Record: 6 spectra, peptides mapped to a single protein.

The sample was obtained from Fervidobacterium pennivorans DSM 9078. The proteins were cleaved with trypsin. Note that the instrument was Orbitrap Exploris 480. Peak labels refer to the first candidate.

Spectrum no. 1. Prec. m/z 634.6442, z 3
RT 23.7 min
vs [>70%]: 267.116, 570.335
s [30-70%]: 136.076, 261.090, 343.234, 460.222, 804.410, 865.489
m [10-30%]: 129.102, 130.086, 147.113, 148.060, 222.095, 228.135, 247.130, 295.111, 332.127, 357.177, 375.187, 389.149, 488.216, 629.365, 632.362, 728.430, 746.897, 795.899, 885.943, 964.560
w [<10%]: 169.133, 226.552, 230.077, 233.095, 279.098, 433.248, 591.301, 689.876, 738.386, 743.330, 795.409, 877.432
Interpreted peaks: y1 = 147.113, y3 = 343.234, y6 = 629.365, y7 = 728.430, y8 = 865.489, y8(2+) = 433.248, y9 = 964.560, y12(2+) = 632.362, y13(2+) = 689.876, y14(2+) = 746.897, y15(2+) = 804.410, y16(2+) = 885.943, b2 = 295.111, y1-H2O = 129.102, y1-NH3 = 130.086, y14-NH3(2+) = 738.386, y15-H2O(2+) = 795.409, y15-NH3(2+) = 795.899, y16-NH3(2+) = 877.432, a2 = 267.116, internal DN = 230.077, internal YD = 279.098, Y immonium = 136.076
Match: MYDNDGNKVHVGQTPVK
Match probability: 99%

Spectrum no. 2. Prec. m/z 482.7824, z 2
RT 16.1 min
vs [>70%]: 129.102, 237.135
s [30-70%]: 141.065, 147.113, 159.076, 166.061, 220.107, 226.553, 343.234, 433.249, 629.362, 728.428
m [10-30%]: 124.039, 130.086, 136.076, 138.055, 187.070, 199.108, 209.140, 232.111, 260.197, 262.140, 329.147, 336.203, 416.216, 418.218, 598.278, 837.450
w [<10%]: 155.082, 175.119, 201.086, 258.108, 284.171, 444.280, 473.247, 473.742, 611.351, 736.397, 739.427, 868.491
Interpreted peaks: y1 = 147.113, y3 = 343.234, y4 = 444.280, y6 = 629.362, y7 = 728.428, y8(2+) = 433.249, b2 = 237.135, b3 = 336.203, y1-H2O = 129.102, y1-NH3 = 130.086, y6-H2O = 611.351, a2 = 209.140, internal TP = 199.108
Match: VHVGQTPVK
Match probability: 99%

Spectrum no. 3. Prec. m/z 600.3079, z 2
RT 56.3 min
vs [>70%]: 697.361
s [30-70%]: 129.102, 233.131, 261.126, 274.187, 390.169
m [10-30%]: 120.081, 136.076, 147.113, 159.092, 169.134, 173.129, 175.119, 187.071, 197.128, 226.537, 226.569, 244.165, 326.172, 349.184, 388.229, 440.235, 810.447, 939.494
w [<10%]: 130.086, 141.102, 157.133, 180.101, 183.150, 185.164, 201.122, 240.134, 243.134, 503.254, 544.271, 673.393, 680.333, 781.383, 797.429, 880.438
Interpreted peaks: y1 = 175.119, y4 = 388.229, y7(2+) = 349.184, y8 = 810.447, y9 = 939.494, b2 = 261.126, b3 = 390.169, b4 = 503.254, b6 = 697.361, y7-NH3 = 680.333, b2-CH4SO = 197.128, b3-CH4SO = 326.172, a2 = 233.131, internal LE = 243.134
Match: M[+15.9949]LEIPPDVGGR
Match probability: 99%

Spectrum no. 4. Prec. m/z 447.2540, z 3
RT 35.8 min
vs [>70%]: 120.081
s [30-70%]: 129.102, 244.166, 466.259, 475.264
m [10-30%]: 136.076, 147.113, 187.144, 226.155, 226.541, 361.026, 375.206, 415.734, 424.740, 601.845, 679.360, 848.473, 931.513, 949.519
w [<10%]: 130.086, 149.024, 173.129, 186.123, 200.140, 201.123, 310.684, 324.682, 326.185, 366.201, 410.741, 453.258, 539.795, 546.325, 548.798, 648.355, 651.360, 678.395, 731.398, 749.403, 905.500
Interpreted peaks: y1 = 147.113, y2 = 244.166, y11(2+) = 601.845, b6 = 648.355, b6(2+) = 324.682, b7 = 749.403, b7(2+) = 375.206, b8 = 848.473, b8(2+) = 424.740, b9 = 949.519, b9(2+) = 475.264, b10(2+) = 548.798, y1-H2O = 129.102, y1-NH3 = 130.086, y2-H2O = 226.155, b7-H2O = 731.398, b7-H2O(2+) = 366.201, b8-H2O(2+) = 415.734, b9-H2O = 931.513, b9-H2O(2+) = 466.259, b10-H2O(2+) = 539.795, internal SI-CO = 173.129, internal SI = 201.123, F immonium = 120.081
Match: HGRPSITVTFPK
Match probability: 99%

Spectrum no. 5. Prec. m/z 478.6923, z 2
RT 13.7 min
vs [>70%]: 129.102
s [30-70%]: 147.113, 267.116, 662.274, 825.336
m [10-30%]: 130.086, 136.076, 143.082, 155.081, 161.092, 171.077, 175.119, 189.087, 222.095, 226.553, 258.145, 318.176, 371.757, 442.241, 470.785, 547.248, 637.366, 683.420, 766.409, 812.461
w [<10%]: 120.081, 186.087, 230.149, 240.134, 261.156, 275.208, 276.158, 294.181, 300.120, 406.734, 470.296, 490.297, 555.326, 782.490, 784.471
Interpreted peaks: y1 = 147.113, y2 = 261.156, y3 = 318.176, y5 = 547.248, y6 = 662.274, y7 = 825.336, y1-H2O = 129.102, y1-NH3 = 130.086, a2 = 267.116, Y immonium = 136.076
Match: MYDNDGNK
Match probability: 99%

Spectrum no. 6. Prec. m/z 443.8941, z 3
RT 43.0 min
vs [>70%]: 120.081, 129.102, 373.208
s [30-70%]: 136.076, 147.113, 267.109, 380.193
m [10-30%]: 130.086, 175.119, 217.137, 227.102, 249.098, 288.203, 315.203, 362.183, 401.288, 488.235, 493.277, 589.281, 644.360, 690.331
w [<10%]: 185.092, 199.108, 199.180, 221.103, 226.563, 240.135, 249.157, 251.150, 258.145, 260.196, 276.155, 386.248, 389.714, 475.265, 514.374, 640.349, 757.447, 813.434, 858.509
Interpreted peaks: y1 = 147.113, y2 = 276.155, y3 = 373.208, y4 = 488.235, y5 = 589.281, y6 = 690.331, b2 = 267.109, b3 = 380.193, b4 = 493.277, b5 = 640.349, y1-H2O = 129.102, y1-NH3 = 130.086, y2-H2O = 258.145, b2-H2O = 249.098, b3-H2O = 362.183, b4-H2O = 475.265, internal PE-CO = 199.108, internal PE = 227.102, internal HL = 251.150, F immonium = 120.081
Match: EHLIFTTDPEK
Match probability: 99%

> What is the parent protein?
Glucose-6-phosphate isomerase (pgi, H9UDI4).

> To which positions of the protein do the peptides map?
EHLIFTTDPEK (165-175), MLEIPPDVGGR (189-199), MYDNDGNK (287-294), MYDNDGNKVHVGQTPVK (287-303), VHVGQTPVK (295-303), HGRPSITVTFPK (376-387).

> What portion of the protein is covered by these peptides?
Sequence coverage is 11% (51 of 453 residues).